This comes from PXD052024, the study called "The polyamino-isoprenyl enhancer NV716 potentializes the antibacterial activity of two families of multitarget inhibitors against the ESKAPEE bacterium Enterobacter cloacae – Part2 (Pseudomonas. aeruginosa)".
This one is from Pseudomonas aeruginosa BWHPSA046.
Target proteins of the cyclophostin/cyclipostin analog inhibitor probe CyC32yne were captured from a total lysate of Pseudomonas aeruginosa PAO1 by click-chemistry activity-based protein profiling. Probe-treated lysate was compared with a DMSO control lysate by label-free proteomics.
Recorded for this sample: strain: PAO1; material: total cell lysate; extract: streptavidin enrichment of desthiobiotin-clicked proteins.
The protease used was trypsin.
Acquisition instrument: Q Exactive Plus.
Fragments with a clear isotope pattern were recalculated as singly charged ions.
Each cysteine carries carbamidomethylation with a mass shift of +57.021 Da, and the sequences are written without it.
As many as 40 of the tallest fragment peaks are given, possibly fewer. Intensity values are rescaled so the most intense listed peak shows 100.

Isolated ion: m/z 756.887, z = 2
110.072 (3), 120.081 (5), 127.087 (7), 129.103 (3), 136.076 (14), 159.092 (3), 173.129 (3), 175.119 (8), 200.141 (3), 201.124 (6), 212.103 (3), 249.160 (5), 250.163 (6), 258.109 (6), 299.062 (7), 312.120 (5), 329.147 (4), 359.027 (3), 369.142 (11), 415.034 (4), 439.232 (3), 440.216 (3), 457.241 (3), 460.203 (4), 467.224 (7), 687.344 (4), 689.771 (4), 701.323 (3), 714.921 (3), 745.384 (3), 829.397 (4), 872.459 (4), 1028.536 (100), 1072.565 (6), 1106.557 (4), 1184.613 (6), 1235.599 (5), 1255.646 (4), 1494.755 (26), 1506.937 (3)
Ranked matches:
1. QEAGVPSVQEALER (90%)
Modifications: none
Formula: C63H105N19O24
Theoretical neutral mass: 1511.7580 Da
Matched intensity: 51%
Bond coverage: 5 of 13
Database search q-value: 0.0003
From protein: tRNA pseudouridine synthase A (truA, O87016)
Residues: 37-50
Species: Pseudomonas aeruginosa
Observed mass: 1511.759 Da
Residues whose order the peaks leave open: Q1-E2, G4-V5, P6-V8, Q9-E13
Labelled peaks:
175.119 y1
258.109 b2
312.120 b3-NH3
329.147 b3
369.142 b4-NH3
457.241 y8-H2O^2
467.224 b5-H2O
745.384 y6
1028.536 y9
1184.613 y11
1255.646 y12